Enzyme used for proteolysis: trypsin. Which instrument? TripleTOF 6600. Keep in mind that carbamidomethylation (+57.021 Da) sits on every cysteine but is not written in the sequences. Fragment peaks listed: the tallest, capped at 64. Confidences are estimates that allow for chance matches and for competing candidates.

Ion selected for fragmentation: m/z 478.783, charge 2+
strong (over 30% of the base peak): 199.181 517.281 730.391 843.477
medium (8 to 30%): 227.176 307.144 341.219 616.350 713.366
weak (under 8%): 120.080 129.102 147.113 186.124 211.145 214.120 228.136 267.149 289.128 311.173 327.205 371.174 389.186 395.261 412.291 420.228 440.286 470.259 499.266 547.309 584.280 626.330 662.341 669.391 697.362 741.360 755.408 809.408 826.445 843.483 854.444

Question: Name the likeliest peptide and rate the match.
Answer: ILNVPLCK
Chance of being right: 0.99
Other contenders: nothing close

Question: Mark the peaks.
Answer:
129.102: y1-H2O
147.113: y1
186.124: NV-CO internal
199.181: a2
211.145: PL internal
214.120: NV internal
227.176: b2
228.136: LN internal
307.144: y2
311.173: NVP internal
327.205: LNV internal
341.219: b3
371.174: PLC internal
412.291: a4
420.228: y3
440.286: b4
517.281: y4
616.350: y5
713.366: y6-NH3
730.391: y6
826.445: y7-NH3
843.477: y7